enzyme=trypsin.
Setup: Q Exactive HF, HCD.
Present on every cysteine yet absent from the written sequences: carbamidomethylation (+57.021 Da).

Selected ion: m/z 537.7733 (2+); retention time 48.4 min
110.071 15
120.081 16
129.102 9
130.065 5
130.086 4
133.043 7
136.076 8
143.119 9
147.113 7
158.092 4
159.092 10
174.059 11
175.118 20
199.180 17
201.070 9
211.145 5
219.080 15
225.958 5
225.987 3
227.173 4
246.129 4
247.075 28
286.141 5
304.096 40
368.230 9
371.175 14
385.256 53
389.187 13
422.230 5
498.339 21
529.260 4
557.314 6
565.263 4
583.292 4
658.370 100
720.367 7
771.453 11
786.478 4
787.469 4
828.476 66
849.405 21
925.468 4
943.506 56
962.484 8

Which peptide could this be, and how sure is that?
- MDGLCIPLR (99%)

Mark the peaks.
133.043 -> C(cam) immonium, 158.092 -> y1-NH3+, 175.118 -> y1+, 211.145 -> int IP, 219.080 -> a2+, 247.075 -> b2+, 286.141 -> int DGL, 304.096 -> b3+, 368.230 -> y3-NH3+, 371.175 -> int CIP, 385.256 -> y3+, 498.339 -> y4+, 529.260 -> precursor-NH3++, 658.370 -> y5+, 771.453 -> y6+, 828.476 -> y7+, 943.506 -> y8+

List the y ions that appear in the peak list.
y1, y3, y4, y5, y6, y7 and y8.